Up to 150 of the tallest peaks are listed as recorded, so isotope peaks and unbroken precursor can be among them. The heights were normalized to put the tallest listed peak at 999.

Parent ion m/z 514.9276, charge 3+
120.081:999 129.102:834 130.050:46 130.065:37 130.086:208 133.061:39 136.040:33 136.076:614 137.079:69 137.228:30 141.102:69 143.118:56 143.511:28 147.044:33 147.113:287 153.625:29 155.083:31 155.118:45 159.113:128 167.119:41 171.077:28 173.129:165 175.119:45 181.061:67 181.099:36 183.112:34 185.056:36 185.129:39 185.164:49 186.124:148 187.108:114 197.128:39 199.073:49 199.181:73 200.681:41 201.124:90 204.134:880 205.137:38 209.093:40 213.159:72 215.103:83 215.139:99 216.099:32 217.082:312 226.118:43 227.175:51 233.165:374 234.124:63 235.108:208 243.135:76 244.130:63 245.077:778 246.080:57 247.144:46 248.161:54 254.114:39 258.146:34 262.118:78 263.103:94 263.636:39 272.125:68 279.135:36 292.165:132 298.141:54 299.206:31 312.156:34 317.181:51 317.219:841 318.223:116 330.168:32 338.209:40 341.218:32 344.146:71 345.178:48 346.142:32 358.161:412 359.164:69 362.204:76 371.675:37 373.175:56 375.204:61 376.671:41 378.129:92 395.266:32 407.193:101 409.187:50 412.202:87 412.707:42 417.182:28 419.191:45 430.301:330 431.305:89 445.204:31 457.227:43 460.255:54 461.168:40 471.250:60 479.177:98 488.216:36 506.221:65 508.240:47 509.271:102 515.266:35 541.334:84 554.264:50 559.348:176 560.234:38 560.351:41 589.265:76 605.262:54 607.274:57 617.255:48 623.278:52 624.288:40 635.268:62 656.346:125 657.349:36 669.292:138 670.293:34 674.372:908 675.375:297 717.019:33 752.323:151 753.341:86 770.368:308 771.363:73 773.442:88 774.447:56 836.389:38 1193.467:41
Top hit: YKDFDTVDEILGK
Est. probability: 99%
Modified residues: none; Elemental formula: C70H107N15O24; Calculated monoisotopic mass: 1541.7613 Da; Precursor error: -0.2 ppm; Explained intensity: 72%; Backbone bonds with an ion: 11 of 12; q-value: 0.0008; Neutral mass: 1541.761 Da; Order not fixed by the main ion series: Y1-K2
Assigned peaks: {"147.113": "y(1)", "204.134": "y(2)", "317.219": "y(3)", "159.113": "y(3)++", "430.301": "y(4)", "559.348": "y(5)", "674.372": "y(6)", "773.442": "y(7)", "292.165": "b(2)", "407.193": "b(3)", "554.264": "b(4)", "669.292": "b(5)", "129.102": "y(1)-H2O", "130.086": "y(1)-NH3", "186.124": "y(2)-H2O", "187.108": "y(2)-NH3", "299.206": "y(3)-H2O", "541.334": "y(5)-H2O", "752.323": "b(6)-H2O", "376.671": "b(6)-H2O++", "173.129": "TV-CO internal", "183.112": "TV-H2O internal", "199.073": "DT-H2O internal", "199.181": "IL-CO internal", "201.124": "TV internal", "215.103": "VD internal", "215.139": "EI-CO internal", "217.082": "DT internal", "227.175": "IL internal", "235.108": "DF-CO internal", "243.135": "EI internal", "244.130": "KD internal", "245.077": "DE internal", "263.103": "DF internal", "344.146": "VDE internal", "358.161": "DEI internal", "378.129": "DFD internal", "457.227": "VDEI internal", "479.177": "DFDT internal", "120.081": "Imm-F", "136.076": "Imm-Y", "137.079": "Imm-Y isotope", "205.137": "y(2) isotope", "246.080": "DE internal isotope", "318.223": "y(3) isotope", "359.164": "DEI internal isotope", "431.305": "y(4) isotope", "560.351": "y(5) isotope", "670.293": "b(5) isotope", "675.375": "y(6) isotope", "774.447": "y(7) isotope"}

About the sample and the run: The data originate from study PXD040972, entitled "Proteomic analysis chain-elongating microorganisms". The protein sample was treated with trypsin for digestion. MS2 spectra: HCD, acquired on Q Exactive.